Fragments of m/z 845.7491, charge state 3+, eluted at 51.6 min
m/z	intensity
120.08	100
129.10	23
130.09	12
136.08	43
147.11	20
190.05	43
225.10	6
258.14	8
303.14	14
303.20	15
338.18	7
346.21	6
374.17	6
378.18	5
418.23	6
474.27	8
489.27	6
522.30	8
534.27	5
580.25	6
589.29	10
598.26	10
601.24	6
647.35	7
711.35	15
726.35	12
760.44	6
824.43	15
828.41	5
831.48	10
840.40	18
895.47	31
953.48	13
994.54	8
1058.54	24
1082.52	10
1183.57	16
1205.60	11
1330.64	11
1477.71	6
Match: (ac)-M(ox)IASHLLAYFFTELNHDQAQK (confidence 99%)
Modifications: acetylation on the N-terminus and oxidation on M1
Formula: C115H171N29O34S
Precursor mass error: -0.4 ppm
Source protein: Hexokinase-2 (HK2, A0A8V0ZGN4)
Protein positions: 12-32
Organism: Gallus gallus
Measured neutral mass: 2534.225 Da
Residues whose order the peaks leave open: S4-H5, A19-Q20
Annotation: 120.08 [Imm-F], 129.10 [y(1)-H2O+], 130.09 [y(1)-NH3+], 136.08 [Imm-Y], 147.11 [y(1)+], 190.05 [b(1)+], 225.10 [SH internal], 258.14 [y(2)-NH3+], 303.14 [b(2)+], 338.18 [SHL internal], 346.21 [y(3)+], 374.17 [b(3)+], 474.27 [y(4)+], 534.27 [b(5)-CH4SO+], 580.25 [b(5)-H2O+], 589.29 [y(5)+], 598.26 [b(5)+], 647.35 [b(6)-CH4SO+], 711.35 [b(6)+], 726.35 [y(6)+], 760.44 [b(7)-CH4SO+], 824.43 [b(7)+], 831.48 [b(8)-CH4SO+], 840.40 [y(7)+], 895.47 [b(8)+], 953.48 [y(8)+], 994.54 [b(9)-CH4SO+], 1058.54 [b(9)+], 1082.52 [y(9)+], 1183.57 [y(10)+], 1205.60 [b(10)+], 1330.64 [y(11)+], 1477.71 [y(12)+]

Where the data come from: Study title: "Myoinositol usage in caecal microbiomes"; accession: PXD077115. Organism(s): Gallus gallus. The sample: material: enrichment culture cell pellet from caecal digesta; treatment: 13C-labelled myo-inositol, 1 mM; dose: 1 mM; time: 8 hour incubation; medium: anaerobic minimal medium, 39 °C. Cleaved with trypsin. Spectra were acquired by HCD fragmentation; the instrument was Q Exactive HF.